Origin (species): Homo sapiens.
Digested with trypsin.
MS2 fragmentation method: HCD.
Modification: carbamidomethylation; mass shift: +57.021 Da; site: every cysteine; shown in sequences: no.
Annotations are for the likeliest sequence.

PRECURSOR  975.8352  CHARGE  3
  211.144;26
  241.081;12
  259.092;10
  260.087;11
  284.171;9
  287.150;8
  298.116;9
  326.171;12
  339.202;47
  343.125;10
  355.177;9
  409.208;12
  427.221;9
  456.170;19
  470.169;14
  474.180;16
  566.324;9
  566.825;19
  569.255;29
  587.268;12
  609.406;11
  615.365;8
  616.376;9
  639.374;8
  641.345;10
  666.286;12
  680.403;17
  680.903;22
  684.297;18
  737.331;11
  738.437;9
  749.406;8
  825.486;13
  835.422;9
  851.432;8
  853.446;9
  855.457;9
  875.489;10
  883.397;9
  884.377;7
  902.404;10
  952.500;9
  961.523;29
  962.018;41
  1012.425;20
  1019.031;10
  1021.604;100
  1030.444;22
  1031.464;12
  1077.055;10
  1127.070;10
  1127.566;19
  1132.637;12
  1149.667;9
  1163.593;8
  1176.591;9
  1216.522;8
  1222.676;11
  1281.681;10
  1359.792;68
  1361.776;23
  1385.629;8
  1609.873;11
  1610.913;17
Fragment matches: 284.171: y2, 287.150: a2, 298.116: b2-NH3, 339.202: int(PLQ), 470.169: b4-NH3, 566.324: y10-H2O(2+), 566.825: y10-NH3(2+), 609.406: y5, 680.403: y12(2+), 680.903: y12(2+) iso1, 684.297: b6-NH3, 825.486: y7, 883.397: b8-H2O, 884.377: b8-NH3, 1012.425: b9-H2O, 1021.604: y9, 1030.444: b9, 1077.055: y18(2+), 1132.637: y10-NH3, 1149.667: y10, 1216.522: b10, 1359.792: y12, 1609.873: y14
Possible peptides:
1) QWGDLTAEEWVSYPLQPVTDLLVHK via the M+1 peak, probability 90%
PTMs: none | Elemental formula: C136H202N32O40 | Monoisotopic mass: 2923.4756 Da | Bond coverage: 10 of 24 | Neutral mass: 2924.484 Da (M+1 peak) | Order not fixed by the main ion series: Q1-A7, S12-Y13, P14-L15, P17-V18, T19-D20, L21-V23, H24-K25